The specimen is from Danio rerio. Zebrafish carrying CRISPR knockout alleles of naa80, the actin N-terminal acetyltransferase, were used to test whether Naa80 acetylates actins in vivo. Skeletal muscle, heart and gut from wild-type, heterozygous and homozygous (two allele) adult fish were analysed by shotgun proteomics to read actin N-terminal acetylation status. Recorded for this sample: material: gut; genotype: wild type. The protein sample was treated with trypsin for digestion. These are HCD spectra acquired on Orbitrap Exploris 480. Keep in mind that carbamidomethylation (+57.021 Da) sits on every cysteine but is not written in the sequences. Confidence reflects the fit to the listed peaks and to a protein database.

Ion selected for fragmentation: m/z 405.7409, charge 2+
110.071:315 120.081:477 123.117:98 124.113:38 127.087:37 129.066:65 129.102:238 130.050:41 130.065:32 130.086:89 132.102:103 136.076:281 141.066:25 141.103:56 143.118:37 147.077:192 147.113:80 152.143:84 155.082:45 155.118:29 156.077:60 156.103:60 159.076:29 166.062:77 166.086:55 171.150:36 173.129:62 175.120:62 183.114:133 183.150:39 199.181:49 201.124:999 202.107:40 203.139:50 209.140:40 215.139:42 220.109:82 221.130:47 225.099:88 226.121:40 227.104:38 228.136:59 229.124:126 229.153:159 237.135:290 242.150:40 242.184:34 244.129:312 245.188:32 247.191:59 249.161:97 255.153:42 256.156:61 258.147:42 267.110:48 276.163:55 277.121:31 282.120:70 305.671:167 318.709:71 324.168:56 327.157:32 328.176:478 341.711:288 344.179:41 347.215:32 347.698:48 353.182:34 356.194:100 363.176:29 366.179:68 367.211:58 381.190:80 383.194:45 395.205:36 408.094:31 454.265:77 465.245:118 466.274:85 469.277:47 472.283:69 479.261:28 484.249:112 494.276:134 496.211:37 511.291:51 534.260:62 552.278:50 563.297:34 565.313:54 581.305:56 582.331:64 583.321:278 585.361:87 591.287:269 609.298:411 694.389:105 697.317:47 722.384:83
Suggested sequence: AGPLKDPL
Match probability: 0.80
Other candidates: nothing close
Labelled peaks:
y6 2+: 341.711
y2: 229.153
y1: 132.102
y5: 585.361
y4-H2O: 454.265
y4: 472.283
b2: 129.066
b6: 582.331
y3: 344.179
b3: 226.121